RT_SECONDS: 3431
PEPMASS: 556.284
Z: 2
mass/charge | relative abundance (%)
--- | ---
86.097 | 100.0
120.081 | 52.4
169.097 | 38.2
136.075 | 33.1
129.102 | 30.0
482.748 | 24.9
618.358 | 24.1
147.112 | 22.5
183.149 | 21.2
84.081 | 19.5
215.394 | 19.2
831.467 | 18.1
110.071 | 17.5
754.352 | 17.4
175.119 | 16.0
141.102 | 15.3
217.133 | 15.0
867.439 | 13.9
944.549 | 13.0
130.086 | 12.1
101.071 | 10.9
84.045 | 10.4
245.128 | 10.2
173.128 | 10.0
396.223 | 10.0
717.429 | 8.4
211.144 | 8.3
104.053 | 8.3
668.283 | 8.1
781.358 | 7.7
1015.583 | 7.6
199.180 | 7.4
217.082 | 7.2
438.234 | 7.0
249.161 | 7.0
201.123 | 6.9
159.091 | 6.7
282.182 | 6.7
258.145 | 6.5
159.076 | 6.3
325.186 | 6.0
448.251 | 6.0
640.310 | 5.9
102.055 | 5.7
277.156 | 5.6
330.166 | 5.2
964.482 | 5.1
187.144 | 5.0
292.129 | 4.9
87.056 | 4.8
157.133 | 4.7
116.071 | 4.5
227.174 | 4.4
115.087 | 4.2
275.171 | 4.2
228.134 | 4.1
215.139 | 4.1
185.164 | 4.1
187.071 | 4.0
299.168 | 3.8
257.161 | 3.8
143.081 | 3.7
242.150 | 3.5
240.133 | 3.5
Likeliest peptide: FPLNAMYQK - very high, 99%
Elemental formula: C52H78N12O13S; Intensity explained: 60%; Bond coverage: 7 of 8
Fragment ions:
86.097: Imm-L/I
120.081: Imm-F
136.075: Imm-Y
129.102: y1-H2O
482.748: y8²⁺
147.112: y1
183.149: internal-PL-CO
84.081: Imm-K-NH3
754.352: y6
217.133: a2
867.439: y7
130.086: y1-NH3
101.071: Imm-Q
84.045: Imm-Q-NH3
245.128: b2
396.223: internal-PLNA
211.144: internal-PL
104.053: Imm-M
438.234: y3
258.145: y2-NH3
325.186: internal-PLN
640.310: y5
964.482: y8
292.129: internal-YQ
87.056: Imm-N
275.171: y2
228.134: internal-LN
299.168: internal-LNA
257.161: y2-H2O

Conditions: The protease here was trypsin. The peptide ions were fragmented by HCD; the mass spectrometer was Q Exactive HF-X.